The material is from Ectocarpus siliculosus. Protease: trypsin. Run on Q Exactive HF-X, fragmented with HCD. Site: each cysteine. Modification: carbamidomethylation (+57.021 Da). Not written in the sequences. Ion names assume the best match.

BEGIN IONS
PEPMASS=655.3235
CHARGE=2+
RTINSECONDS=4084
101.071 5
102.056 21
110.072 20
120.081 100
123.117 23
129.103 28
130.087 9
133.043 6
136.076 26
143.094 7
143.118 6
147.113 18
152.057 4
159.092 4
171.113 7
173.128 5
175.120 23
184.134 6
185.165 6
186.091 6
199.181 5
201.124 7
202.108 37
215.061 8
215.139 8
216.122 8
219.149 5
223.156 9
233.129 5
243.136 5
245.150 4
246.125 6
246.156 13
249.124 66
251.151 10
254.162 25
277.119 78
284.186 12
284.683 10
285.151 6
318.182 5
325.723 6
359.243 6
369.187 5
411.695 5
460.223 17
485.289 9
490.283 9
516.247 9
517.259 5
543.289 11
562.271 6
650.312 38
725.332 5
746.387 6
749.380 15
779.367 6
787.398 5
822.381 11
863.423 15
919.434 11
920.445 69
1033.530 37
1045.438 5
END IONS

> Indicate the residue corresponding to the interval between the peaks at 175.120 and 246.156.
Observed 71.036, residue mass 71.037, matched to alanine (A).

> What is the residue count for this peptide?
Residues: 11.

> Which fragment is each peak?
y(1) = 175.120, y(2) = 246.156, y(3) = 359.243, y(4) = 490.283, y(5) = 650.312, y(6) = 749.380, y(7) = 863.423, y(8) = 920.445, y(9) = 1033.530, b(2) = 277.119, a(2) = 249.124, internal IG-CO = 143.118, internal IG = 171.113, internal EI-CO = 215.139, internal EI = 243.136, E immonium = 102.056, F immonium = 120.081, C(cam) immonium = 133.043

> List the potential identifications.
FEIGNVCMIAR
Assignment confidence: high, 99%

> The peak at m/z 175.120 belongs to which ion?
m/z 175.120 is y(1): the last residue (R), charge 1+.

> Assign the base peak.
m/z 120.081 represents F immonium, namely the immonium ion of phenylalanine.

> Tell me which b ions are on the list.
b2.

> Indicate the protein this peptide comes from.
40S ribosomal protein S4 (Esi_0162_0045, D7FLZ5), residues 175 to 185.